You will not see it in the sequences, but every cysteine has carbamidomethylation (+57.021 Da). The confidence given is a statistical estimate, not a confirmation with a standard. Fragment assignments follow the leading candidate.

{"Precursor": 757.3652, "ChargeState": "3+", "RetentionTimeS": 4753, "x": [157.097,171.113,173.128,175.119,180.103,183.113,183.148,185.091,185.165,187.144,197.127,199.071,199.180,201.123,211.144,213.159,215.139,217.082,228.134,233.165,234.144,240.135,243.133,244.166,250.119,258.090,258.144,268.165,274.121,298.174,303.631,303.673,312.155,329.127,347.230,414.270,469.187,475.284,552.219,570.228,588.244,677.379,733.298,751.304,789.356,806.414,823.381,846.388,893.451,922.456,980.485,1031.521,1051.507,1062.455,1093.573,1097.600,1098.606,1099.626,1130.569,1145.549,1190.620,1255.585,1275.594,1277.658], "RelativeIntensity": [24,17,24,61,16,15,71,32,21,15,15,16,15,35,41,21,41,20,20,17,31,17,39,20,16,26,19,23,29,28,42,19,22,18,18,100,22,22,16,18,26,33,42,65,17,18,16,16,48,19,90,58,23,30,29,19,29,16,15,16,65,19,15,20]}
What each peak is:
* 234.14 = y2
* 347.23 = y3
* 475.28 = y4
* 677.38 = y6
* 806.41 = y7
* 893.45 = y8
* 980.49 = y9
* 1093.57 = y10
* 1190.62 = y11
* 1277.66 = y12
* 258.09 = b2
* 329.13 = b3
* 588.24 = b6
* 751.30 = b7
* 469.19 = b5-H2O
* 570.23 = b6-H2O
* 733.30 = b7-H2O
* 846.39 = b8-H2O
* 1062.46 = b10-H2O
* 298.17 = int(SPL)
Likeliest peptide: PCAGTTYLESPLSSETTQLSK
Probability: 99%
Other candidates: -
Formula: C96H156N24O37S
Calculated monoisotopic mass: 2269.0784 Da
Matched intensity: 36%
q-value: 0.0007
Observed mass: 2269.074 Da
Stretches of unproven order: P1-C2, G4-T6, L8-E9, S20-K21

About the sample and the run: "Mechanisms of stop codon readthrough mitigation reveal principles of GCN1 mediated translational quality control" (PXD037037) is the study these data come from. Organisms in this study: Caenorhabditis elegans and Homo sapiens. Protease: trypsin. Instrument: Q Exactive HF, HCD.